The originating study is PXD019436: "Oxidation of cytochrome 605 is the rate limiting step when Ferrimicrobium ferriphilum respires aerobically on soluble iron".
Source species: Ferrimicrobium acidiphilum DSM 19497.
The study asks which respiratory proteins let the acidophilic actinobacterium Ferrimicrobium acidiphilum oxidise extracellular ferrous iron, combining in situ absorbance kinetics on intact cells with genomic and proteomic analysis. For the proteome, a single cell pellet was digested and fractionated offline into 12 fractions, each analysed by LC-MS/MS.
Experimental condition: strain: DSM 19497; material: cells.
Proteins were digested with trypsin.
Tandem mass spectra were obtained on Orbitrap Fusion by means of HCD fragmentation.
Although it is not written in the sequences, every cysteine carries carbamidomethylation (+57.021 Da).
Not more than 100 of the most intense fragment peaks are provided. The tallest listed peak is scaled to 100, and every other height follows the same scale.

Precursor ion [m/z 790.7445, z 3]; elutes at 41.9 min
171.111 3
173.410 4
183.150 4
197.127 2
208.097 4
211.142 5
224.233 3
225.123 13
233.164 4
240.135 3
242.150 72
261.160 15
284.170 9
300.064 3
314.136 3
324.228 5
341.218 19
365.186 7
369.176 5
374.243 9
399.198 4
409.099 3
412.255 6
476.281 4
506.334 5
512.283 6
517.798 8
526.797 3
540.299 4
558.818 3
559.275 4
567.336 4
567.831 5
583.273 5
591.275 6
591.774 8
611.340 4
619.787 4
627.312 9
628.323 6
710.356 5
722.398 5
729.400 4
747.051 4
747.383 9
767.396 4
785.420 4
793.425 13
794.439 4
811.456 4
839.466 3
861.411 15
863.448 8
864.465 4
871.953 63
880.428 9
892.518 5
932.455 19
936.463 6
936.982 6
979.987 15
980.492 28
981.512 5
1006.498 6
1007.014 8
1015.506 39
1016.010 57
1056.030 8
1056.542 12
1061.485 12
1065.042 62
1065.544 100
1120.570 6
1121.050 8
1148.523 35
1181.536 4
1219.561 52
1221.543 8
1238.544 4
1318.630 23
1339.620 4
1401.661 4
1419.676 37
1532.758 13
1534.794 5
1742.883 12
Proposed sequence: IQVASEPILTVASEAAYDLDHK
ID confidence: almost certain
PTMs: none; Chemical formula: C105H168N26O36; Calculated monoisotopic mass: 2369.2115 Da; Protein: Rod shape-determining protein MreB (mreB2, A0A0D8FV60); Location: 15-36; Organism: Ferrimicrobium acidiphilum; Measured neutral mass: 2369.212 Da; Order not fixed by the main ion series: I1-Q2, P7-I8, A16-Y17, H21-K22
Labelled peaks: y2 +HK (284.170), y3 +D (399.198), y4 +L (512.283), y5 +D (627.312), y7 +AY (861.411), y8 +A (932.455), y9 +E (1061.485), y10 +S (1148.523), y11 +A (1219.561), y12 +V (1318.630), y13 +T (1419.676), y14 +L (1532.758), y16 +PI (1742.883), y16²⁺ (871.953), y17²⁺ +E (936.463), y18²⁺ +S (979.987), y19²⁺ +A (1015.506), y20²⁺ +V (1065.042), b2 +IQ (242.150), b3 +V (341.218), b4 +A (412.255), b6 +SE (628.323), y13-H2O (1401.661), y16-NH3²⁺ (863.448), y19-H2O²⁺ (1006.498), y20-H2O²⁺ (1056.030), y21-NH3²⁺ (1120.570), b2-NH3 (225.123), internal VA (171.111), internal PI-CO (183.150), internal PI (211.142), internal SEP (314.136), internal PIL (324.228), y18²⁺+i (980.492), y19²⁺+i (1016.010), y20²⁺+i (1065.544)